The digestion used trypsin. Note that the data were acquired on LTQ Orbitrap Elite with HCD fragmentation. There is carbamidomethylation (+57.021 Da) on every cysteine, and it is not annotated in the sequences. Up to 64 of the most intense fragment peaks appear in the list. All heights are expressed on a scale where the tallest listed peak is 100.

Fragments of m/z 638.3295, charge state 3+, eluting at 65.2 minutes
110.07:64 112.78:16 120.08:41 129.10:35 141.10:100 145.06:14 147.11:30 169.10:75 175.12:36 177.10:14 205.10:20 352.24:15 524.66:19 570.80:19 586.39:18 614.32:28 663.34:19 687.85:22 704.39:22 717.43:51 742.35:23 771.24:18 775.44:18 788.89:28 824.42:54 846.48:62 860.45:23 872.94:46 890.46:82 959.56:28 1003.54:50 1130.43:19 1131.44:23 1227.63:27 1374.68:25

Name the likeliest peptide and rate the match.
PAPATTFSHLDATTVLDR (prob. 0.99)

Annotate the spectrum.
imm(H) (110.07), imm(F) (120.08), a_2 (141.10), b_2 (169.10), y_1 (175.12), y_10^2+ (570.80), y_11^2+ (614.32), y_12^2+ (687.85), y_6 (704.39), y_7 (775.44), y_14^2+ (788.89), y_15^2+ (824.42), y_16^2+ (872.94), y_8 (890.46), y_9 (1003.54), y_11 (1227.63), y_12 (1374.68)

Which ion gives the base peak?
m/z: 141.10 | Ion: a_2 | Description: the first 2 residues (PA), charge 1+, minus CO

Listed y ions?
y1, y6, y7, y8, y9, y10, y11, y12, y14, y15 and y16.